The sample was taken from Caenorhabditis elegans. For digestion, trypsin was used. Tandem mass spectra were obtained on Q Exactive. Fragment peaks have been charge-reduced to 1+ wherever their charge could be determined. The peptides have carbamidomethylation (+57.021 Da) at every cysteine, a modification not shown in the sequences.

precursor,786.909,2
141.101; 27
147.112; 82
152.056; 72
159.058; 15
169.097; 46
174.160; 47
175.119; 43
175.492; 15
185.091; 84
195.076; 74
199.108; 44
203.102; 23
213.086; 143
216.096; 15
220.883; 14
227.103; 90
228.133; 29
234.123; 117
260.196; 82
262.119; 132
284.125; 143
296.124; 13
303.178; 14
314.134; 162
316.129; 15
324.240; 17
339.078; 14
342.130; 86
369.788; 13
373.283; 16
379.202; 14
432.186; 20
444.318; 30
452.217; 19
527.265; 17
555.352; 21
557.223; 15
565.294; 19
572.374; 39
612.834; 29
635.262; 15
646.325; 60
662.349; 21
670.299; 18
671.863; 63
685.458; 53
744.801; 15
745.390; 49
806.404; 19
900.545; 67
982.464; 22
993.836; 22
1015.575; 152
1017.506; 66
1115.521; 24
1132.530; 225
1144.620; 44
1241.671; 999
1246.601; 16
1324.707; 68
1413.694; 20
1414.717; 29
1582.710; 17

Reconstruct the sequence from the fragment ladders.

The uncharged mass of the precursor at m/z 786.909 (2+) is 1571.803 Da.

The y ions, taken from the C-terminus, build up from water plus a proton (19.018):
y1 147.112: +128.094 = K
y2 260.196: +113.084 = L/I
y3 373.283: +113.087 = L/I
y4 444.318: +71.035 = A
y5 572.374: +128.056 = Q
y6 685.458: +113.084 = L/I
y8 900.545: +215.087 = possibly N + T, or Q + S (order not shown)
y9 1015.575: +115.030 = D
y10 1144.620: +129.045 = E
y11 1241.671: +97.051 = P
Step from the final y ion to the whole peptide (MH+): 331.14 = an unresolved gap

Reading, N- to C-terminus: [331.14]PED[215.087]LQALLK (unresolved stretches are given as masses). L = Leu or Ile.

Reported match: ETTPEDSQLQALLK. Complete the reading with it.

ETT accounts for the 331.14 gap (calc. 331.138).
SQ accounts for the 215.087 gap (calc. 215.091).
Total: 1571.804 Da calculated, 1571.803 Da from the precursor.

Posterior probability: 99%
Peak annotations: 147.112 y1, 260.196 y2, 373.283 y3, 444.318 y4, 572.374 y5, 685.458 y6, 900.545 y8, 1015.575 y9, 1144.620 y10, 1241.671 y11, 671.863 y12++, 555.352 y5-NH3, 1324.707 y12-H2O, 213.086 b2-H2O, 314.134 b3-H2O, 203.102 a2, 199.108 int(TP), 216.096 int(SQ), 227.103 int(PE), 342.130 int(PED), 557.223 int(PEDSQ), 670.299 int(PEDSQL)